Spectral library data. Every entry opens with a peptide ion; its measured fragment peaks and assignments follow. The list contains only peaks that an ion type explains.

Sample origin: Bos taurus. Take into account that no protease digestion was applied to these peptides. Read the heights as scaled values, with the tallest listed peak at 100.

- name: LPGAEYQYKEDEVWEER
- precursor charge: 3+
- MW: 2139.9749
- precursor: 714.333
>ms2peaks
183.149: 1 a2, 304.161: 1 y2, 619.281: 3 y4, 718.350: 1 y5, 847.392: 1 y6
962.420: 3 y7, 1091.460: 4 y8, 1219.555: 2 y9, 1382.619: 3 y10, 1510.676: 1 y11
1673.738: 5 y12, 1802.782: 3 y13, 1873.817: 4 y14, 1912.832: 1 y15-H2O, 1930.838: 29 y15
2027.891: 100 y16, 2140.975: 35 precursor
END
Probability correct: 99%

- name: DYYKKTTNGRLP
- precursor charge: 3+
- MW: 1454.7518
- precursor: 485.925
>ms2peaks
116.070: 4 y1, 136.075: 26 Y immonium, 251.102: 55 a2, 257.195: 2 internal KK, 279.096: 6 b2
292.164: 7 internal YK, 434.751: 2 y8-H2O++, 442.276: 10 y4, 556.318: 15 y5, 580.826: 2 y10-NH3++
657.366: 13 y6, 758.413: 26 y7, 869.480: 2 y8-NH3, 886.507: 40 y8, 996.589: 5 y9-H2O
1014.602: 32 y9, 1177.665: 86 y10, 1340.734: 41 y11, 1455.753: 100 precursor
END
Probability correct: 99%

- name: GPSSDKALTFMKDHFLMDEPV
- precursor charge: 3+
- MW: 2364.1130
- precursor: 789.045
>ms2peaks
110.071: 2 H immonium, 118.086: 1 y1, 120.080: 2 F immonium, 127.086: 1 a2, 155.081: 1 b2
215.138: 39 y2, 326.169: 1 y3-H2O, 444.170: 1 b5, 572.269: 2 b6, 643.302: 2 b7
756.385: 3 b8, 857.436: 3 b9, 1004.499: 3 b10, 1053.495: 1 y18-H2O++, 1075.994: 2 b19++
1135.539: 2 b11, 1487.723: 2 a14, 1508.693: 1 y12, 1515.717: 3 b14, 1634.792: 2 a15
1662.789: 10 b15, 1747.880: 5 a16, 1757.857: 2 b16-H2O, 1775.871: 15 b16, 1888.892: 1 b17-H2O
1906.909: 13 b17, 2003.928: 6 b18-H2O, 2021.937: 41 b18, 2122.983: 14 a19, 2132.969: 18 b19-H2O
2150.979: 100 b19, 2248.028: 8 b20
END
Probability correct: 99%

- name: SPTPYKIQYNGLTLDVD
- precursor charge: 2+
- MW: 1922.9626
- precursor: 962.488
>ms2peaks
157.097: 6 a2, 185.091: 11 b2, 187.143: 5 internal LT-CO, 215.102: 10 y2-H2O, 215.138: 7 internal LT
233.112: 11 y2, 286.139: 14 b3, 330.164: 24 internal TLD, 389.217: 7 internal PYK, 429.233: 7 internal TLDV
461.223: 5 y4, 546.255: 5 b5, 562.270: 7 y5, 674.348: 10 b6, 769.422: 7 b7-H2O
787.433: 16 b7, 793.423: 5 internal PYKIQY, 837.926: 5 b15-NH3++, 915.491: 24 b8, 1060.544: 5 b9-H2O
1078.556: 24 b9, 1175.571: 6 b10-NH3, 1192.595: 28 b10, 1232.594: 12 b11-NH3, 1249.617: 47 b11
1334.707: 32 a12, 1345.677: 20 b12-NH3, 1362.700: 74 b12, 1435.749: 9 a13, 1445.737: 75 b13-H2O
1463.747: 68 b13, 1558.814: 17 b14-H2O, 1576.828: 16 b14, 1638.832: 28 y14, 1673.841: 32 b15-H2O
1691.855: 100 b15, 1772.900: 6 b16-H2O, 1790.926: 7 b16, 1923.958: 9 precursor
END
Probability correct: 99%